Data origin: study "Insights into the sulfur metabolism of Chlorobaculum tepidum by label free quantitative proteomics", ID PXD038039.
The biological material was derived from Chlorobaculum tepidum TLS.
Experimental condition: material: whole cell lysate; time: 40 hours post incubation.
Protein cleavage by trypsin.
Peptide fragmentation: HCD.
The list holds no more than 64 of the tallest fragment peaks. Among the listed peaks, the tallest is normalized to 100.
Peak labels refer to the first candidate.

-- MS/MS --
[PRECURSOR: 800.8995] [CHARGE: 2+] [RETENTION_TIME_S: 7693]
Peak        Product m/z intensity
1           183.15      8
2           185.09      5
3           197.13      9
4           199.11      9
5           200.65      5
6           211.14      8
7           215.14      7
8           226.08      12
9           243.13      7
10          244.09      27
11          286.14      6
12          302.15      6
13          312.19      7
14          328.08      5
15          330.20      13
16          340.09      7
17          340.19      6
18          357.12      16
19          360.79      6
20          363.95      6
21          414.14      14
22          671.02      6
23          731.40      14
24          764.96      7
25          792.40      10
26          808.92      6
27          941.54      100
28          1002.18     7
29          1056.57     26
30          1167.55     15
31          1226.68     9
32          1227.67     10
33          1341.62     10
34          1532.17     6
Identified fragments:
  731.40 y(7)
  941.54 y(9) +PL
  1056.57 y(10) +D
  1226.68 y(12) +GI
  244.09 b(2) +EN
  226.08 b(2)-H2O
  357.12 b(3)-H2O
  414.14 b(4)-H2O
  183.15 int. PL-CO
  197.13 int. LT-H2O
  211.14 int. PL
  215.14 int. LT
  286.14 int. GID
  302.15 int. MGI
  312.19 int. PLT
  1227.67 y(12) M+1
Possible identities:
- ENMGIDPLTGGEVLR | 90%
Error: -5.1 ppm | Matched intensity: 67% | Bond coverage: 5 of 14 | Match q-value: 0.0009 | From protein: CobN protein, putative (CT0418, Q8KFA9) | Position in protein: 335-349 | Organism: Chlorobaculum tepidum | Neutral mass: 1599.784 Da | Stretches of unproven order: E1-N2, G4-I5, P7-L8, T9-R15